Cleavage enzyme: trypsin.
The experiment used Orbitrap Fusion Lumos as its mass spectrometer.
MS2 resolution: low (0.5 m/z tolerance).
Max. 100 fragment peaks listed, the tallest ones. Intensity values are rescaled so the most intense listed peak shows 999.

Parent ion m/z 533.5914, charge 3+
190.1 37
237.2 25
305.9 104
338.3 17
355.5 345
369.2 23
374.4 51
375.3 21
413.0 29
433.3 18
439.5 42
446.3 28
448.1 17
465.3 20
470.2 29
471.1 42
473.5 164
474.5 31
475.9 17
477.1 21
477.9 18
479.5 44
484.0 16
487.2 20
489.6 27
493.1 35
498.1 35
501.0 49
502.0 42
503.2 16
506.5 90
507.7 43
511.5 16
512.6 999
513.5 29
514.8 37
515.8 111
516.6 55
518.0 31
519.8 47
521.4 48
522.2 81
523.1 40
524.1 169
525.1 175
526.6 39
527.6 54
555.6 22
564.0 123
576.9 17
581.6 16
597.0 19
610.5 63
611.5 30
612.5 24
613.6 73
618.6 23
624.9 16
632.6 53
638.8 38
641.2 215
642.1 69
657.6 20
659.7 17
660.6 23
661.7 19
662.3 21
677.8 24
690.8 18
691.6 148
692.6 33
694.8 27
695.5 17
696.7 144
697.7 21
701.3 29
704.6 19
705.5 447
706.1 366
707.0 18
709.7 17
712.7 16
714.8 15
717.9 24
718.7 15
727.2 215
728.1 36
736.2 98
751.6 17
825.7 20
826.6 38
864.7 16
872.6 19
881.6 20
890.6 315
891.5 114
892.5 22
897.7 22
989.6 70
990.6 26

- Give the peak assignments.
  190.1 is b1 | 305.9 is y6++ | 355.5 is y7++ | 374.4 is y4 | 413.0 is y8++ | 473.5 is y5 | 474.5 is y5 13C | 564.0 is b9++ | 610.5 is y6 | 611.5 is y6 13C | 641.2 is y12++ | 691.6 is b12++ | 696.7 is y13-H2O++ | 705.5 is y13++ | 727.2 is b13++ | 890.6 is b7 | 891.5 is b7 13C | 989.6 is b8 | 990.6 is b8 13C

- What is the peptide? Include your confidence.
  #1 [Acetyl]-M[Oxidation]EGNREDVHVGVAK (prob. 0.99)

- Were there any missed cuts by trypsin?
  n = 1; after R5.

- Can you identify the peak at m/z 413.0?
  That peak, m/z 413.0, is y8++: the last 8 residues (DVHVGVAK), charge 2+.

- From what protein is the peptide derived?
  Uncharacterized protein (SELMODRAFT_183182, D8S9G4), residues 1 to 14.